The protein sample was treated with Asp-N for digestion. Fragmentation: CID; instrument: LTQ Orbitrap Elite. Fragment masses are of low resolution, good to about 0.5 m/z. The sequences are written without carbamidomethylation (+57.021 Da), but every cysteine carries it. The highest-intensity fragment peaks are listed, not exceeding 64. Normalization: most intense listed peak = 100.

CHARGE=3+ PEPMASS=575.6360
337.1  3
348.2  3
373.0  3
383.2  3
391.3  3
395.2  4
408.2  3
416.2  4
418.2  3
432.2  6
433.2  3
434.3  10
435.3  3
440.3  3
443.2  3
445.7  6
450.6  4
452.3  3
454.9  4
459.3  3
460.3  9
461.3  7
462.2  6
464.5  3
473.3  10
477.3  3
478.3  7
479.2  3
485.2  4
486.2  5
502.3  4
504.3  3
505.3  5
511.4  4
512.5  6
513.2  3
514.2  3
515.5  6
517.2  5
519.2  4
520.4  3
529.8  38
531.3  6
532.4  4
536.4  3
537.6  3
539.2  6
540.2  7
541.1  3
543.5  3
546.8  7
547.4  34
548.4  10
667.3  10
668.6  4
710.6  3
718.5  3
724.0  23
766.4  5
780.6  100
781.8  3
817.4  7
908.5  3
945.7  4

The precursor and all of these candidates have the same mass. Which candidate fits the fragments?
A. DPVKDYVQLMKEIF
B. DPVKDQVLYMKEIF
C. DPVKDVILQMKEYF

Choice A (DPVKDYVQLMKEIF).

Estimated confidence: 0.99
Identified fragments: {"408.2": "y3", "536.4": "y4", "667.3": "y5", "908.5": "y7", "440.3": "b4", "718.5": "b6", "817.4": "b7", "473.3": "b8++", "529.8": "b9++", "724.0": "b12++", "434.3": "b11-H2O+++ or b11-NH3+++", "780.6": "b13++ or y6"}